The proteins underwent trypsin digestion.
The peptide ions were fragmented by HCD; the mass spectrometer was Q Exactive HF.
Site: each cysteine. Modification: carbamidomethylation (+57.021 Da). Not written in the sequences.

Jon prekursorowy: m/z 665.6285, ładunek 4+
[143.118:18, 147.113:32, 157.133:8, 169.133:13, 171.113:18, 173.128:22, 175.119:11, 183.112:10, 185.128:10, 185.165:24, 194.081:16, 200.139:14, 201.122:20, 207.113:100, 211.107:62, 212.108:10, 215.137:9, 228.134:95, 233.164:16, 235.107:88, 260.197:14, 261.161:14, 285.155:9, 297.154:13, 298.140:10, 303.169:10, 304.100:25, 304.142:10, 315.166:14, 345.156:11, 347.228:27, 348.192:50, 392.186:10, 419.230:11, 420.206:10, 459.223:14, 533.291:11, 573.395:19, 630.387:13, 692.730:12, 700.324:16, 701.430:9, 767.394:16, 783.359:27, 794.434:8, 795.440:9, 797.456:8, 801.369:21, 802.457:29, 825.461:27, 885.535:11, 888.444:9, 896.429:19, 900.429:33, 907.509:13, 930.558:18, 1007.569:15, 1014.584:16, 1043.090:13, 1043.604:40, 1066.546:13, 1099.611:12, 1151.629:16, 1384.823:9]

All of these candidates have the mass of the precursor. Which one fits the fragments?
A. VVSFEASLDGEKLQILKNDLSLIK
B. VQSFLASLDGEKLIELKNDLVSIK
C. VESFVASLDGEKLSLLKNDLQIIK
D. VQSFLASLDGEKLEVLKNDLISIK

The peptide is VQSFLASLDGEKLEVLKNDLISIK (D).

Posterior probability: 99%
Labelled peaks: 228.134 (b2), 211.107 (b2-NH3), 348.192 (int SFL), 147.113 (y1), 802.457 (y7), 347.228 (y3), 573.395 (y5), 930.558 (y8), 1007.569 (y18(2+)), 315.166 (b3), 200.139 (a2), 260.197 (y2), 1043.090 (y19(2+)), 297.154 (b3-H2O), 907.509 (y16(2+)), 419.230 (int SFLA), 298.140 (b3-NH3), 1384.823 (y12)
Another precursor seems to contribute: NKDDQVTVIGAGVTLHEALAAADLLK, charge 4, m/z 666.37; its peaks: 700.324 (b6), 801.369 (b7), 885.535 (y9), 1014.584 (y10)